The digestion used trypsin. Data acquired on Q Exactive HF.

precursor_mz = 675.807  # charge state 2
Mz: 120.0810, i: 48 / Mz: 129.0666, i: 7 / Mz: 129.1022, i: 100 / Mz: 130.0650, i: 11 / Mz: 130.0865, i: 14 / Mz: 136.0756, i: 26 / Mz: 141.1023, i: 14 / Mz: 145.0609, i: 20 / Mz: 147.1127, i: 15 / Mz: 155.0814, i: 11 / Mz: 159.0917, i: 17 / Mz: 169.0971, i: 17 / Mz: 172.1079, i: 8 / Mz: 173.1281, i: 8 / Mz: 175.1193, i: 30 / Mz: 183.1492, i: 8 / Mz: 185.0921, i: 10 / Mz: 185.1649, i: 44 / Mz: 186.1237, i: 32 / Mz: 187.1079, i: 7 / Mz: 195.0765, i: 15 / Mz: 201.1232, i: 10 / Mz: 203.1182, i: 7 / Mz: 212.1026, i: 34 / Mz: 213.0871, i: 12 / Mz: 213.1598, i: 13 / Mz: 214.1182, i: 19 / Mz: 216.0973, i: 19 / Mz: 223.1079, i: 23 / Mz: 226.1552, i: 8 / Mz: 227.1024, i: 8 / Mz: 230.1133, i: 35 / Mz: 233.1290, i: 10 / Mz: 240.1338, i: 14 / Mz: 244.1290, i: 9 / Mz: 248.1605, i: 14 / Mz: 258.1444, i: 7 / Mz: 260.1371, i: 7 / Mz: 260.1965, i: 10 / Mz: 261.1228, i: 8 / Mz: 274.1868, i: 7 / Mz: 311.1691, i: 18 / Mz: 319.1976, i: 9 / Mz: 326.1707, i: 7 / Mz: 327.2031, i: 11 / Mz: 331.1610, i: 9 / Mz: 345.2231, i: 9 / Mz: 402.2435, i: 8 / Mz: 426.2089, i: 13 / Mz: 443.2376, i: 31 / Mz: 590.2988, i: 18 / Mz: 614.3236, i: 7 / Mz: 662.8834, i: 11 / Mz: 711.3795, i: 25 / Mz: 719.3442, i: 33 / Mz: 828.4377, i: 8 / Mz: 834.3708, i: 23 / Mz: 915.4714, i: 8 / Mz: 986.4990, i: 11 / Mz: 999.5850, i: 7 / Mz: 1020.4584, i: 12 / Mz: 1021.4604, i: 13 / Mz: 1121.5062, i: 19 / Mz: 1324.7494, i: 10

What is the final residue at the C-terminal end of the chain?
Residue: arginine (R).

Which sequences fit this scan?
TQTWDEFPNGR (very strong)

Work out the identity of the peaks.
175.1193	y1
443.2376	y4
590.2988	y5
719.3442	y6
834.3708	y7
1020.4584	y8
1121.5062	y9
230.1133	b2
331.1610	b3
426.2089	y4-NH3
212.1026	b2-H2O
213.0871	b2-NH3
120.0810	Imm-F
159.0917	Imm-W
1021.4604	y8 iso1